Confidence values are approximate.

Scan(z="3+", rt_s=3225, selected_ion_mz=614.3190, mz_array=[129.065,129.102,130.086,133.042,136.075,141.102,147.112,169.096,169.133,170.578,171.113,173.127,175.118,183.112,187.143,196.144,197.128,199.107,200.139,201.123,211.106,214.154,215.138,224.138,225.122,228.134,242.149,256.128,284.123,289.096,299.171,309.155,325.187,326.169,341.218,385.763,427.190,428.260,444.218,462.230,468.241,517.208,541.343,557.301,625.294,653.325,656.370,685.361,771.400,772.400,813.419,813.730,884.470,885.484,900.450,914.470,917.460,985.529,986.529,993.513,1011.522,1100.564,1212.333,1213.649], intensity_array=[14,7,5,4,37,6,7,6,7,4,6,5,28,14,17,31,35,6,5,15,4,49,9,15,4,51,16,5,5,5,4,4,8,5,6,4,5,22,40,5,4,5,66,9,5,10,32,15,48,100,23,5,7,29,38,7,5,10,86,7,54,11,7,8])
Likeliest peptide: LNLPASAYPTQQLPGDR, probability 90%
Molecular formula: C81H129N23O26 | Theoretical neutral mass: 1839.9479 Da | Mass error: -6.9 ppm | Backbone bonds with an ion: 9 of 16 | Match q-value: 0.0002 | Organism: Schistosoma mansoni | Precursor neutral mass: 1839.935 Da
Explained peaks:
y9	1011.522
b2	228.134
y4	444.218
imm(Y)	136.075
y1	175.118
y7	813.419
y6	685.361
y5	557.301
internal NLP	325.187
y9-H2O	993.513
y8	914.470
b3	341.218
internal PAS	256.128
a2	200.139
y4-NH3	427.190
b2-NH3	211.106

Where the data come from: The origin of the sample is Schistosoma mansoni. Conditions of this sample: material: esophageal fragment of adult worm; time: adult, 45 days after mouse infection. Proteins were digested with trypsin. Data acquired on Q Exactive HF.